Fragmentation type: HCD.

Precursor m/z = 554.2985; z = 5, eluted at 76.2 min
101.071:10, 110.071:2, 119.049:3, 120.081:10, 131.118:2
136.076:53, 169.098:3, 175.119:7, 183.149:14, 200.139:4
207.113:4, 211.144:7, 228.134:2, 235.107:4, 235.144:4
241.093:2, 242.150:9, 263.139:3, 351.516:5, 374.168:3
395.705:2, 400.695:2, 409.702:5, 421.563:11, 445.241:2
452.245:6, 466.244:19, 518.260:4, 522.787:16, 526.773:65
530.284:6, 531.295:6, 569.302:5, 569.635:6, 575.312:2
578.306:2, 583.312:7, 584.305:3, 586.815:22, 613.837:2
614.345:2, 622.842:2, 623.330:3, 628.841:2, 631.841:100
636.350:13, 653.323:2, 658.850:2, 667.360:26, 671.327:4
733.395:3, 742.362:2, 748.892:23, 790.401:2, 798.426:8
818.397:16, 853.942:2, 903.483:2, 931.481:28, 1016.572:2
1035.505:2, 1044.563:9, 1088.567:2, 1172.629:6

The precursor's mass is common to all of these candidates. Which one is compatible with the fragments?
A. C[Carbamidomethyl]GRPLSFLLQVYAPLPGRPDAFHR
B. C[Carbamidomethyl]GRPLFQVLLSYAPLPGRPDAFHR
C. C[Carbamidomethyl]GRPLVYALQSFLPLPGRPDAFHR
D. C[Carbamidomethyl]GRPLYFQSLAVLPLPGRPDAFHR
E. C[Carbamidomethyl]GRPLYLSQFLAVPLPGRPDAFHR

A

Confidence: 0.99
Fragment assignments: y11^2+ (631.841); y9^2+ (526.773); immonium Y (136.076); b8 (931.481); y12^2+ (667.360); y13^2+ (748.892); b10^2+ (586.815); b8^2+ (466.244); b7 (818.397); b9^2+ (522.787); PL-28 internal (183.149); b11^2+ (636.350); y11^3+ (421.563); immonium Q (101.071); immonium F (120.081); b9 (1044.563); LQ internal (242.150); y14^2+ (798.426); y1 (175.119); PL internal (211.144); y10^2+ (583.312); b10 (1172.629); y4 (530.284); b7^2+ (409.702); y9^3+ (351.516); SF-28 internal (207.113); QV-28 internal (200.139); SF internal (235.107); y9-17^2+ (518.260); b6 (671.327); VY-28 internal (235.144); VY internal (263.139); y11-17^2+ (623.330); AP internal (169.098); a8 (903.483); y6 (742.362); y12^3+ (445.241); a7 (790.401); QV internal (228.134); b7-18^2+ (400.695); y9-17 (1035.505); immonium H (110.071); b6-18 (653.323); y12-17^2+ (658.850); y15-17^2+ (853.942); a9 (1016.572); y11-18^2+ (622.842); b10-17^2+ (578.306)